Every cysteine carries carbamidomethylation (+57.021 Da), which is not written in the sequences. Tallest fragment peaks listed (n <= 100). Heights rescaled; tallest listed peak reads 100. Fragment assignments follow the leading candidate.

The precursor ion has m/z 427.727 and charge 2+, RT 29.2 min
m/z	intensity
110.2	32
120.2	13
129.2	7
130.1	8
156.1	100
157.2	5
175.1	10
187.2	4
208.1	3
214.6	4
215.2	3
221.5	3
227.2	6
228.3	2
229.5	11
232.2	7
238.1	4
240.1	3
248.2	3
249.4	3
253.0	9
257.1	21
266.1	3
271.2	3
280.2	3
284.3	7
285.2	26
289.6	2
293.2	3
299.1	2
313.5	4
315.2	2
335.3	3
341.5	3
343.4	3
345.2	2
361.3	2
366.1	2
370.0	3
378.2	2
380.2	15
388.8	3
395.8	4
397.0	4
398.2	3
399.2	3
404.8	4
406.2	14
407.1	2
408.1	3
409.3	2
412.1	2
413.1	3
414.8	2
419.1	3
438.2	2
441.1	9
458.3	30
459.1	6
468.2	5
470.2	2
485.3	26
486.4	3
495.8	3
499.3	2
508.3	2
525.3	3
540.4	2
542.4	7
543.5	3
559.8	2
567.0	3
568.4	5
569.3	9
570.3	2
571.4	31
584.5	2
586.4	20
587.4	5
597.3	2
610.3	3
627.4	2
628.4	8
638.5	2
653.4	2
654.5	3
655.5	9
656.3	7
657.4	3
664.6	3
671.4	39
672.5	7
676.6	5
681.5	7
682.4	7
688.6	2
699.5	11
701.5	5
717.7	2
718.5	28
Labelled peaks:
156.1	y1
542.4	y5
586.4	b5
699.5	b6
568.4	b5-18
569.3	b5-17
682.4	b6-17
129.2	a1
285.2	a2
485.3	y4 or b4
110.2	immonium H
543.5	y5 iso1
570.3	b5-17 iso1
587.4	b5 iso1
Call: (carb)-LRGDTLH - about even, 60% / something unlisted - about even, 40%

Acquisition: The sample comes from Methylorubrum extorquens PA1. Sample conditions: strain: PA1; material: bacterial cells. The sample was digested using trypsin. Measured on Orbitrap Fusion (HCD). Fragment masses are of low resolution, good to about 0.5 m/z.